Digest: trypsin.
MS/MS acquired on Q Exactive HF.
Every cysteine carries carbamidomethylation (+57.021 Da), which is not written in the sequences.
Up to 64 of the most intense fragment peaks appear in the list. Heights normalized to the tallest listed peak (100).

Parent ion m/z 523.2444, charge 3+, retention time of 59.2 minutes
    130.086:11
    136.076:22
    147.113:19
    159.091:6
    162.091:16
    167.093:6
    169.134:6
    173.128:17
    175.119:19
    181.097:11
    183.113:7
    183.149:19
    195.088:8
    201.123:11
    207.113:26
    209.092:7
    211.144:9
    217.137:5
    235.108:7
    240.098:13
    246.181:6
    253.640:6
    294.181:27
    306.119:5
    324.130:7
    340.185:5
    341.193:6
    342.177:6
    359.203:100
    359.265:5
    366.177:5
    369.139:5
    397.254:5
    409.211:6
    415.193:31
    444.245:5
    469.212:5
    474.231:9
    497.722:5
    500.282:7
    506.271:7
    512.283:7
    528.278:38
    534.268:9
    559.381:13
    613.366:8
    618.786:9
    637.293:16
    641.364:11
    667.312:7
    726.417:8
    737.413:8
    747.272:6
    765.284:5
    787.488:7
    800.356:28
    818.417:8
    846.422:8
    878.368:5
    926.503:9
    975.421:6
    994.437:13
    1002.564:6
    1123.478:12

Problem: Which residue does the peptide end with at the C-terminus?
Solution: Arginine, R.

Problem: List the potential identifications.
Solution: FSPLEGHYYDPSR - 0.99

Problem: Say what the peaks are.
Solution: 359.203: y3, 800.356: y6, 207.113: a2, 136.076: Y immonium, 175.119: y1, 637.293: y5, 994.437: y8, 1123.478: y9, 534.268: internal-PLEGH, 618.786: y10(2+), 474.231: y4, 667.312: y11(2+), 324.130: internal-EGH, 235.108: b2, 341.193: y3-18, 342.177: y3-17, 497.722: y8(2+), 306.119: internal-EGH-18, 469.212: y7(2+)
Likely also present: EPLMNEETIDHIK (3+, m/z 523.59): 147.113: y1, 340.185: b3, 397.254: y3, 512.283: y4, 726.417: y6